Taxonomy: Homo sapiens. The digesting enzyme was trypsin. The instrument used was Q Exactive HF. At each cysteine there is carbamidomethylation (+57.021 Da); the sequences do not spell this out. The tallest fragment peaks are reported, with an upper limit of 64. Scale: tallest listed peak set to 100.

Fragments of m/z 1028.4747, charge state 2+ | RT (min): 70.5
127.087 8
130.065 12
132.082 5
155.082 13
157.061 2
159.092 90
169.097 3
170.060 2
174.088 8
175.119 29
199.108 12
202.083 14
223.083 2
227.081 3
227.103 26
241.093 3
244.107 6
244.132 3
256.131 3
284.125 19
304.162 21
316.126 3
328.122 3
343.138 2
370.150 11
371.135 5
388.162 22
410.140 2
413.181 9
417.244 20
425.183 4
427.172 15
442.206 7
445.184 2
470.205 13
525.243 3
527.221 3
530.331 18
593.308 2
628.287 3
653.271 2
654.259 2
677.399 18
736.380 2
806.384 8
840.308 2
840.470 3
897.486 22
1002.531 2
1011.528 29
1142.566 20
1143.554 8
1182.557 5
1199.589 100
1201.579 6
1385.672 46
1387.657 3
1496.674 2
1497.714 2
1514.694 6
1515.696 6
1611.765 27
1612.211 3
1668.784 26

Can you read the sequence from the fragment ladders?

The precursor sits at m/z 1028.4747 with charge 2+, so the neutral mass is 2054.935 Da.

y fragments, read from the C-terminus, starting with one water and one proton (19.018):
y1 175.119: +156.101 = R
y2 304.162: +129.043 = E
y3 417.244: +113.082 = L/I
y4 530.331: +113.087 = L/I
y5 677.399: +147.068 = F
y6 840.470: +163.071 = Y
y7 897.486: +57.016 = G
y8 1011.528: +114.042 = N
y9 1142.566: +131.038 = M
y10 1199.589: +57.023 = G
y11 1385.672: +186.083 = W
y13 1611.765: +226.093 = possibly E + P (order not shown)
y14 1668.784: +57.019 = G
From the last y ion to the intact peptide (MH+): 387.16 = residues not identified by this step

b-ion series, N-terminus onward, starting at 1.007 (a proton):
b2 202.083: +201.076 = possibly N + S (order not shown)
b3 388.162: +186.079 = W
b4 445.184: +57.022 = G

These steps get as far as <gap 201.076>WG<gap 226.093>WGMNGYFLLER, leaving the gaps open. Each L may be isoleucine.

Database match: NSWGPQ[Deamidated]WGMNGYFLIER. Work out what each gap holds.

NS weighs 201.075, for the gap of 201.076.
PQ[Deamidated] weighs 226.095, for the gap of 226.093.
Calculated mass 2054.931 Da; observed 2054.935 Da.

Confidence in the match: 0.99
Fragment ions: 127.09 [internal GP-CO], 155.08 [internal GP], 159.09 [imm(W)], 174.09 [a2], 175.12 [y1], 199.11 [internal PQ[Deamidated]-CO], 202.08 [b2], 227.10 [internal PQ[Deamidated]], 244.11 [internal WG], 284.13 [internal GPQ[Deamidated]], 304.16 [y2], 370.15 [b3-H2O], 371.14 [b3-NH3], 388.16 [b3], 413.18 [internal PQ[Deamidated]W], 417.24 [y3], 427.17 [b4-H2O], 445.18 [b4], 470.21 [internal WGPQ[Deamidated]], 530.33 [y4], 653.27 [b6-H2O], 654.26 [b6-NH3], 677.40 [y5], 806.38 [y13++], 840.47 [y6], 897.49 [y7], 1011.53 [y8], 1142.57 [y9], 1182.56 [y10-NH3], 1199.59 [y10], 1385.67 [y11], 1611.77 [y13], 1668.78 [y14]